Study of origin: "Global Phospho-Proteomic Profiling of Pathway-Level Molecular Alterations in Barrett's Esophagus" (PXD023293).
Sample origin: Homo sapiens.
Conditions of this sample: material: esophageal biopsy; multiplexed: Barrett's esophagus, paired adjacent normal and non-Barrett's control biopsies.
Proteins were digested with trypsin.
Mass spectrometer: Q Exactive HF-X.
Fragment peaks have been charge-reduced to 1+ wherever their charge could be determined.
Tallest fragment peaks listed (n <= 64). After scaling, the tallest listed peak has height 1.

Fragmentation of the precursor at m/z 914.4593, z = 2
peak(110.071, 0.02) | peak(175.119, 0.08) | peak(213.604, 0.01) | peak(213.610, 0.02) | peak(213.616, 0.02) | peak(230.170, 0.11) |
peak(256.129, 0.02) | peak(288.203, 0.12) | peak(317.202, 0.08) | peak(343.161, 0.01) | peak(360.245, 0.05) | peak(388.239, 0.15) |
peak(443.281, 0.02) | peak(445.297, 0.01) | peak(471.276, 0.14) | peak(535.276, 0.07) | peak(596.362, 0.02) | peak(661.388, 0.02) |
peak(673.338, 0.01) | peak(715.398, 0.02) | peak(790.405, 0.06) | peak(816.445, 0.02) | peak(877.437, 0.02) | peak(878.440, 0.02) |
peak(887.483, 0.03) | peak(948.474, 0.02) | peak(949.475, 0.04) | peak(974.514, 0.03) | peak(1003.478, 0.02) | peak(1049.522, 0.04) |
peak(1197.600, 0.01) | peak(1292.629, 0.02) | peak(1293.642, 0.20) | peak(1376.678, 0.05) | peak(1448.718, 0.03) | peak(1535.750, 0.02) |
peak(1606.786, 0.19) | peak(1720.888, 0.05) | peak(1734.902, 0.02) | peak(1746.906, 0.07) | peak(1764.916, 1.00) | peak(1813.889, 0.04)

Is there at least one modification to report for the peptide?
Yes, report a TMT 6/10/11-plex tag on the N-terminus and oxidation on M3.

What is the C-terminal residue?
Residue: arginine (R).

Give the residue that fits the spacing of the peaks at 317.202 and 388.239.
Gap of 71.037 observed, consistent with residue mass 71.037 for alanine (A).

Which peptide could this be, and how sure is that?
(tmt)-SAM(ox)PFTASPASSTTAR
ID confidence: very strong

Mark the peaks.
{"y1+": 175.119, "y8+": 790.405, "y9+": 877.437, "y10+": 948.474, "y11+": 1049.522, "b1+": 317.202, "b2+": 388.239, "b3+": 535.276, "b11+": 1293.642, "y14-CH4SO+": 1376.678, "b3-CH4SO+": 471.276, "b5-CH4SO+": 715.398, "b6-CH4SO+": 816.445, "b7-CH4SO+": 887.483, "b8-CH4SO+": 974.514, "a2+": 360.245, "internal ASP": 256.129, "internal SPAS": 343.161, "intact tag": 230.170}

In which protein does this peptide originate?
PDZ and LIM domain protein 1 (PDLIM1, O00151), residues 123 to 138.

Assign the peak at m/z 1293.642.
m/z 1293.642 = b11+; the first 11 residues (SAMPFTASPAS), charge 1+.

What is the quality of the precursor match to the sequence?
Theory gives m/z 914.4591; the error is then +0.3 ppm.

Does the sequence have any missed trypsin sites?
Count: 0.